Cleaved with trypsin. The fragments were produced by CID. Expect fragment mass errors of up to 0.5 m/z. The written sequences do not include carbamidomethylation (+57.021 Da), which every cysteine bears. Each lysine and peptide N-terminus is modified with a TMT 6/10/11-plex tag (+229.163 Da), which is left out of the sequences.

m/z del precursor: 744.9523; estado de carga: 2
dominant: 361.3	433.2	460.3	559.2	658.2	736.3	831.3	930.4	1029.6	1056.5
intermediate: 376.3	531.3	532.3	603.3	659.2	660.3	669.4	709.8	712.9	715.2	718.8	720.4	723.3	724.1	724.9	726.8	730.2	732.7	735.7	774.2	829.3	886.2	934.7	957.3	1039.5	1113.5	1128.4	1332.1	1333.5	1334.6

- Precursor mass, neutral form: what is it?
  1487.890 Da, found by subtracting 1.00728 from the m/z and multiplying the difference by 2.

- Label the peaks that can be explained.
  y7	831.3
b3	559.2
b4	658.2
y8	930.4
y9	1029.6
b2	460.3
y2	433.2
b9	1056.5
b1	361.3
b9-NH3	1039.5
y10	1128.4
y5	660.3
prec-H2O++	735.7
b8	957.3
b5	715.2
y3	532.3
y6	774.2
y1	376.3
b6	829.3
y4	603.3
b4 13C	659.2
b7	886.2
b10	1113.5
a3	531.3

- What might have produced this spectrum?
  MVVVGNGAVGK (99%)

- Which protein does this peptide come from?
  Ras-related protein Rab-23 (Rab23, P35288), residues 12 to 22.